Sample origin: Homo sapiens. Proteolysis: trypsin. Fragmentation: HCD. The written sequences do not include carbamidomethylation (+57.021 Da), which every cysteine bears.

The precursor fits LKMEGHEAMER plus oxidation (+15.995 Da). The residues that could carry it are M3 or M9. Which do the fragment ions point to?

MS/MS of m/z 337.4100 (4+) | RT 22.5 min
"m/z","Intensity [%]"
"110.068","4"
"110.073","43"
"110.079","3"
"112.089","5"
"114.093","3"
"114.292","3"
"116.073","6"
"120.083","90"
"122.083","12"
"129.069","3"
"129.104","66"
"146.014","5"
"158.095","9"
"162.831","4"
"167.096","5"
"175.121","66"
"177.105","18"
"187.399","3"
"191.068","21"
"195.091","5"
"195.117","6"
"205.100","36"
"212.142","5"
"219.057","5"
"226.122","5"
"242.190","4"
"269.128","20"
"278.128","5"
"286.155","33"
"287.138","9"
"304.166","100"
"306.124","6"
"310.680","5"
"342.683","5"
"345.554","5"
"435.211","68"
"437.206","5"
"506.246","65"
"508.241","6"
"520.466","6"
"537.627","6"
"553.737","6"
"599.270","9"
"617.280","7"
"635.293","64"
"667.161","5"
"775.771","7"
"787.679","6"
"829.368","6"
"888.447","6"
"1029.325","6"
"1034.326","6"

Supporting ion data: y3 at 435.211, y4 at 506.246 and y5 at 635.293. Fit: M3, not M9. It is on M3, making the peptide LKM(+15.99)EGHEAMER.

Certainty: 0.90
Annotation:
110.073: Imm-H
112.089: Imm-R-NH3
158.095: y1-NH3
167.096: GH-CO internal
175.121: y1
195.091: GH internal
195.117: b3++
242.190: b2
286.155: y2-H2O
287.138: y2-NH3
304.166: y2
435.211: y3
506.246: y4
617.280: y10++
635.293: y5
829.368: y7